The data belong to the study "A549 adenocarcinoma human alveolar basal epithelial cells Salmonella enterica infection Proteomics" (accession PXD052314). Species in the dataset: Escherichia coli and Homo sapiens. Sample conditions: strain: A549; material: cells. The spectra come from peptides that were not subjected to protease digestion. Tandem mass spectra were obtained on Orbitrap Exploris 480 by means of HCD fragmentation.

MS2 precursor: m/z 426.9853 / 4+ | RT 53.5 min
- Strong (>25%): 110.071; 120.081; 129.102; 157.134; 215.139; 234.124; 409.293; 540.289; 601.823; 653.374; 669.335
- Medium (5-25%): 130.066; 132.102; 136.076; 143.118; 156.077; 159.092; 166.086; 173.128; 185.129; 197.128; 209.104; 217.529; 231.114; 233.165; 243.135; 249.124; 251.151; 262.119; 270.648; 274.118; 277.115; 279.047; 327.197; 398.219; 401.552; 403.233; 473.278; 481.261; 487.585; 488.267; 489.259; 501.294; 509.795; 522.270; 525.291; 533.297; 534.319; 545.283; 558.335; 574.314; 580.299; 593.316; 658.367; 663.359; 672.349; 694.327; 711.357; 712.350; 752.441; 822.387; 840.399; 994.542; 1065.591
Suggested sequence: LEFLHANQVIHRDI
ID confidence: very strong, 99%
Chemical formula: C77H121N23O21
Precursor error: +0.8 ppm
From protein: Serine/threonine-protein kinase PAK 2 (PAK2, Q13177)
Residues: 356-369
Observed mass: 1703.912 Da
Order taken from the database: L1-E2, N7-Q8, R12-D13
Peak assignments: 110.071 imm(H) | 120.081 imm(F) | 132.102 y_1 | 209.104 int(HA) | 215.139 a_2 | 243.135 b_2 | 251.151 int(LH) | 270.648 y_4(2+) | 398.219 int(FLH) | 401.552 y_10(3+) | 403.233 y_3 | 488.267 y_12(3+) | 489.259 y_8-17(2+) | 533.297 y_9(2+) | 540.289 y_4 | 574.314 b_10-18(2+) | 593.316 y_10-17(2+) | 601.823 y_10(2+) | 653.374 y_5 | 658.367 y_11(2+) | 752.441 y_6 | 994.542 y_8 | 1065.591 y_9